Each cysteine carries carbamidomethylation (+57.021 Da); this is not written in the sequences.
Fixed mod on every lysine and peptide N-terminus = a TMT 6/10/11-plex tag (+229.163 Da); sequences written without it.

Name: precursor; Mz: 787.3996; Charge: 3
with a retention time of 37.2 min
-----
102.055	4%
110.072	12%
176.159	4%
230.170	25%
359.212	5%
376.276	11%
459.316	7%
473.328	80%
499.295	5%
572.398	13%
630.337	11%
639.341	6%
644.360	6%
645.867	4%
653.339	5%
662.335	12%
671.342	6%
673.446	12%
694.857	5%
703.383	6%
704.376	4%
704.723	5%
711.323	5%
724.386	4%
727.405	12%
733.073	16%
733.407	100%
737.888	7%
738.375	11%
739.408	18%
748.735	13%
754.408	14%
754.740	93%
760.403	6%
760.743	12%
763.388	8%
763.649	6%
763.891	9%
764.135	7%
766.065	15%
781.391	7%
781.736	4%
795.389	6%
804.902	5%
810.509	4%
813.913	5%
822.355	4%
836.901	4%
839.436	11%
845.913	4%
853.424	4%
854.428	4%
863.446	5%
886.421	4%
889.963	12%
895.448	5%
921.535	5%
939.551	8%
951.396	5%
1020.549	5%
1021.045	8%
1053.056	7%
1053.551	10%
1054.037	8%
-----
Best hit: EM[+15.9949]EKS[+79.9663]FDEHTVPK - 99%
Modified residues: oxidation on M2 and phosphorylation on S5
Formula: C92[13C]12H166N20[15N]3O34PS
Error: +1.3 ppm
From protein: Supervillin (Svil, Q8K4L3)
Protein's organism: Mus musculus
Identified fragments:
-----
102.055	4% "imm. E"
110.072	12% "imm. H"
176.159	4% "unknown"
230.170	25% "cleaved tag"
359.212	5% "b1"
376.276	11% "y1"
459.316	7% "unknown"
473.328	80% "y2"
499.295	5% "unknown"
572.398	13% "y3"
630.337	11% "unknown"
639.341	6% "unknown"
644.360	6% "unknown"
645.867	4% "unknown"
653.339	5% "unknown"
662.335	12% "b7-H3PO4 2+"
671.342	6% "unknown"
673.446	12% "y4"
694.857	5% "unknown"
703.383	6% "unknown"
704.376	4% "unknown"
704.723	5% "unknown"
711.323	5% "b7 2+"
724.386	4% "unknown"
727.405	12% "unknown"
733.073	16% "unknown"
733.407	100% "unknown"
737.888	7% "unknown"
738.375	11% "unknown"
739.408	18% "unknown"
748.735	13% "unknown"
754.408	14% "unknown"
754.740	93% "parent-H3PO4 3+"
760.403	6% "unknown"
760.743	12% "unknown"
763.388	8% "unknown"
763.649	6% "unknown"
763.891	9% "unknown"
764.135	7% "unknown"
766.065	15% "parent-CH4SO 3+"
781.391	7% "parent-H2O 3+"
781.736	4% "parent-NH3 3+"
795.389	6% "b9-H3PO4 2+"
804.902	5% "unknown"
810.509	4% "y5"
813.913	5% "unknown"
822.355	4% "unknown"
836.901	4% "unknown"
839.436	11% "unknown"
845.913	4% "b10-H3PO4 2+"
853.424	4% "unknown"
854.428	4% "unknown"
863.446	5% "y10 2+"
886.421	4% "unknown"
889.963	12% "unknown"
895.448	5% "b11-H3PO4 2+"
921.535	5% "y6-H2O"
939.551	8% "y6"
951.396	5% "unknown"
1020.549	5% "unknown"
1021.045	8% "unknown"
1053.056	7% "unknown"
1053.551	10% "unknown"
1054.037	8% "unknown"
-----

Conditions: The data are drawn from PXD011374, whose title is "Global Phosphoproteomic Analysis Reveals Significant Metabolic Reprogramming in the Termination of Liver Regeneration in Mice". Origin (species): Mus musculus. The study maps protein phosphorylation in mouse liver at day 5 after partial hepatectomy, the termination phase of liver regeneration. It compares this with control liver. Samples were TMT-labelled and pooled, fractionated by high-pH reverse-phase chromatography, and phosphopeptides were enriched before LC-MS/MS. Liver lysed in 8 M urea, reduced, alkylated and trypsin-digested. Peptides TMT-labelled and pooled, fractionated by high-pH reverse-phase HPLC into 12 fractions, IMAC phosphopeptide enrichment, then LC-MS/MS on a Q Exactive Plus. The sample: material: liver; extract: phosphopeptides (IMAC enrichment). Protein digestion was performed with trypsin. How were the spectra acquired? On Q Exactive Plus, using HCD.